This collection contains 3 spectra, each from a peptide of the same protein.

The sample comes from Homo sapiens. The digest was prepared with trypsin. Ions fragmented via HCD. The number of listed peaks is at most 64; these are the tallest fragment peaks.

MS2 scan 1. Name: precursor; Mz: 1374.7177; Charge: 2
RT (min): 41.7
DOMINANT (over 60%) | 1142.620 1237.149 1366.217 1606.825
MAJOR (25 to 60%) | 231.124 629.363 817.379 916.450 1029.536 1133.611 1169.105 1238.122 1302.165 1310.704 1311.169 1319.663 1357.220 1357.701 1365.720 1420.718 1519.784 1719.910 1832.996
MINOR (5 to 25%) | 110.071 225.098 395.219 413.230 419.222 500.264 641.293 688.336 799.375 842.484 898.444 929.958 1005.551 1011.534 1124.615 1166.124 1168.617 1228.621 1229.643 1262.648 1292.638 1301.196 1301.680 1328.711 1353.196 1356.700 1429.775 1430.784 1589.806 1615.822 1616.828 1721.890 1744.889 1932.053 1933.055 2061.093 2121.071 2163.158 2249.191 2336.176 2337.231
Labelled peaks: 110.071 is immonium H, 225.098 is internal HS, 395.219 is b_3-H2O, 413.230 is b_3, 419.222 is y_4, 500.264 is b_4, 629.363 is y_6, 688.336 is b_6, 799.375 is b_7-H2O, 817.379 is b_7, 842.484 is y_8, 898.444 is b_8-H2O, 916.450 is b_8, 1005.551 is y_9, 1011.534 is b_9-H2O, 1029.536 is b_9, 1124.615 is b_10-H2O, 1133.611 is y_10, 1142.620 is b_10, 1168.617 is y_22++, 1228.621 is b_23-H2O++, 1229.643 is b_11, 1237.149 is y_23++, 1262.648 is y_11, 1292.638 is b_24-H2O++, 1301.196 is y_24++, 1301.680 is b_24++, 1310.704 is b_12-H2O, 1319.663 is y_12, 1328.711 is b_12, 1365.720 is p-H2O++, 1366.217 is p-NH3++, 1420.718 is y_13, 1429.775 is b_13, 1430.784 is b_13 isotope, 1519.784 is y_14, 1589.806 is y_15-NH3, 1606.825 is y_15, 1615.822 is b_15, 1616.828 is b_15 isotope, 1719.910 is y_16, 1832.996 is y_17, 1932.053 is y_18, 1933.055 is y_18 isotope, 2061.093 is y_19, 2249.191 is y_21, 2336.176 is y_22
Putative peptide: FKHSSTEVLLSVTGEQYGRPISGQK
Est. probability: 0.99

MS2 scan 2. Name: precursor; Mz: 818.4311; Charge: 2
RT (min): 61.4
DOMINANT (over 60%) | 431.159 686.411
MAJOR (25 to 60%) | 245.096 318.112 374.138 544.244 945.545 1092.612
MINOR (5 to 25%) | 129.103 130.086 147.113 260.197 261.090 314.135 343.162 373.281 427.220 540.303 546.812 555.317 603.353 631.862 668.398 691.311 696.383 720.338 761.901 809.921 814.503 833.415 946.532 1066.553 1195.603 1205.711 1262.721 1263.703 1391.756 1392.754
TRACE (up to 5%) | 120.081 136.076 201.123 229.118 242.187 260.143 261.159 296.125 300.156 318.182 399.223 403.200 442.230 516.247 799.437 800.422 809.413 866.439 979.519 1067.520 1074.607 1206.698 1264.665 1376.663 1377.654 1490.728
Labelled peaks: 120.081 is immonium F, 129.103 is y_1-H2O, 130.086 is y_1-NH3, 147.113 is y_1, 242.187 is y_2-H2O, 245.096 is b_2, 260.143 is internal MK, 260.197 is y_2, 261.090 is internal ME, 261.159 is internal IF, 296.125 is internal PSE-H2O, 300.156 is internal EGI, 314.135 is internal PSE, 318.112 is internal MEG, 318.182 is internal GIF, 373.281 is y_3, 374.138 is b_3, 427.220 is internal PSEL, 431.159 is b_4, 442.230 is internal KPSE, 516.247 is a_5, 540.303 is internal PSELL, 544.244 is b_5, 546.812 is y_9++, 603.353 is y_10++, 631.862 is y_11++, 668.398 is y_6-H2O, 686.411 is y_6, 691.311 is b_6, 696.383 is y_12++, 761.901 is y_13++, 809.921 is p-NH3++, 814.503 is y_7, 945.545 is y_8, 1074.607 is y_9-H2O, 1092.612 is y_9, 1262.721 is y_11, 1376.663 is b_12, 1391.756 is y_12, 1392.754 is y_12 isotope
Putative peptide: (ac)-AMEGIFMKPSELLK
Est. probability: 0.99

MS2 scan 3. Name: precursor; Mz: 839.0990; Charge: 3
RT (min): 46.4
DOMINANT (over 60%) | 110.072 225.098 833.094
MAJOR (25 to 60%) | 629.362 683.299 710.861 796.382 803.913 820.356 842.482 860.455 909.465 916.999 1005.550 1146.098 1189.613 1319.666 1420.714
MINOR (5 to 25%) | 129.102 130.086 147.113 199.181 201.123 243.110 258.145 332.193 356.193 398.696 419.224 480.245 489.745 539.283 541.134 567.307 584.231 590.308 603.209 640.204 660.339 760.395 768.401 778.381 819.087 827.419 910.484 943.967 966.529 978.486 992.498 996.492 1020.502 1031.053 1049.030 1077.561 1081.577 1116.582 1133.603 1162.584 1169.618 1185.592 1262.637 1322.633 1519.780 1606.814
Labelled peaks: 110.072 is immonium H, 129.102 is y_1-H2O, 130.086 is y_1-NH3, 147.113 is y_1, 201.123 is internal LS, 258.145 is y_2-NH3, 332.193 is y_3, 398.696 is b_7++, 419.224 is y_4, 489.745 is b_9-H2O++, 539.283 is b_10-H2O++, 567.307 is y_10++, 584.231 is b_5, 629.362 is y_6, 660.339 is y_12++, 683.299 is b_6, 710.861 is y_13++, 760.395 is y_14++, 778.381 is b_7-H2O, 796.382 is b_7, 803.913 is y_15++, 833.094 is p-H2O+++, 842.482 is y_8, 860.455 is y_16++, 909.465 is b_8, 916.999 is y_17++, 943.967 is b_17++, 966.529 is y_18++, 978.486 is b_9-H2O, 992.498 is b_18++, 996.492 is b_9, 1005.550 is y_9, 1031.053 is y_19++, 1049.030 is b_19++, 1077.561 is b_10-H2O, 1081.577 is y_20++, 1116.582 is y_10-NH3, 1133.603 is y_10, 1262.637 is y_11, 1319.666 is y_12, 1420.714 is y_13, 1519.780 is y_14, 1606.814 is y_15
Putative peptide: (ac)-HSSTEVLLSVTGEQYGRPISGQK
Est. probability: 0.99

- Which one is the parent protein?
  Stromal cell-derived factor 2 (SDF2, Q99470).

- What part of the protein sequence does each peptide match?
  FKHSSTEVLLSVTGEQYGRPISGQK (150-174), HSSTEVLLSVTGEQYGRPISGQK (152-174), AMEGIFMKPSELLK (190-203).

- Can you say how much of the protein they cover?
  Residues covered: 39; residues in the protein: 211; coverage: 18%.